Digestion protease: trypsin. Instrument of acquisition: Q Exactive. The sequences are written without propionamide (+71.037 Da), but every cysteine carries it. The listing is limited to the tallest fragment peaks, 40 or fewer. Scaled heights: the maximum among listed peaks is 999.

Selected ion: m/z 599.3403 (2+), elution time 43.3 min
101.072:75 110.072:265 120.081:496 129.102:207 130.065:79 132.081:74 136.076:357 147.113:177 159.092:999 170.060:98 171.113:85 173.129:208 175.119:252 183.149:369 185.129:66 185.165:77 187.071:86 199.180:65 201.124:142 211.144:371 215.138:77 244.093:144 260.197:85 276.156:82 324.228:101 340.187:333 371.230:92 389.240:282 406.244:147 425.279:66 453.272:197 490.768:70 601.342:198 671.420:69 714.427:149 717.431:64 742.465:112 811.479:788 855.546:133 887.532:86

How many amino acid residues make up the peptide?
Its length is 10 residues.

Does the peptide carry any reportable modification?
No, none.

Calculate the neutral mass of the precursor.
In daltons, 1196.666, from (m/z − 1.00728) × 2.

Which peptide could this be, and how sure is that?
SLWPLGQQLR [99%]

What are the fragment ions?
m/z 101.072: imm. Q
m/z 159.092: imm. W
m/z 173.129: a2
m/z 175.119: y1
m/z 201.124: b2
m/z 406.244: y7(2+)
m/z 490.768: y8-NH3(2+)
m/z 601.342: y5
m/z 714.427: y6
m/z 811.479: y7

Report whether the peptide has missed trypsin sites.
The peptide contains none.